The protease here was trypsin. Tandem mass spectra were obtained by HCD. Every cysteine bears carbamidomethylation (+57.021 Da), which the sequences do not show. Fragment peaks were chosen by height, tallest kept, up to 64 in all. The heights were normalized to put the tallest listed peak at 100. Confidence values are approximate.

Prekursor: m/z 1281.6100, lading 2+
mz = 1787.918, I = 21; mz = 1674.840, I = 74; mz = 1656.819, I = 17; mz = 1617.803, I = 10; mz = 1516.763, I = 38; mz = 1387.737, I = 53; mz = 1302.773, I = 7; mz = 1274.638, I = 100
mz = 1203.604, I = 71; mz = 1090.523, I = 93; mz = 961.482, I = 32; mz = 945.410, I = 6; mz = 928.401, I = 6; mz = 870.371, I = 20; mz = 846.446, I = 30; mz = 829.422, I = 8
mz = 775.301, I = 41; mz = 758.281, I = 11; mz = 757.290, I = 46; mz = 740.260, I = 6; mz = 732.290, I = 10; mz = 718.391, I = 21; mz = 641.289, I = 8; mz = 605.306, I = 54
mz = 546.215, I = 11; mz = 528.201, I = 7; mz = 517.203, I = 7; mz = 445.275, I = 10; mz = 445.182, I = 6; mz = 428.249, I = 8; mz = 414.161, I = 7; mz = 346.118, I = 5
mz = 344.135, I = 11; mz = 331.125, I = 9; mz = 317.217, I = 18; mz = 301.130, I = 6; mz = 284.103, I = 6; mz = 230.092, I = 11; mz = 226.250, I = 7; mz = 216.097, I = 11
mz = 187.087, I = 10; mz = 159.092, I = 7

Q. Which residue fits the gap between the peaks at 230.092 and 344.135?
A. The separation is 114.043, consistent with asparagine (N) at residue mass 114.043.

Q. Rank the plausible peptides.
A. (carb)-WNTDNTLGTEIAIEDQICQGLK, probability 85%

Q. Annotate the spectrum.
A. imm. W = 159.092 | int. NT = 216.097 | b1 = 230.092 | y3 = 317.217 | int. NTD = 331.125 | b2 = 344.135 | int. CQG = 346.118 | y4-NH3 = 428.249 | b3 = 445.182 | y4 = 445.275 | int. DQIC = 517.203 | y5 = 605.306 | y6 = 718.391 | b6-H2O = 757.290 | b6-NH3 = 758.281 | b6 = 775.301 | y7-NH3 = 829.422 | y7 = 846.446 | b7-H2O = 870.371 | b8 = 945.410 | y8 = 961.482 | y9 = 1090.523 | y10 = 1203.604 | y11 = 1274.638 | y12 = 1387.737 | y13 = 1516.763 | y14 = 1617.803 | y15-H2O = 1656.819 | y15 = 1674.840 | y16 = 1787.918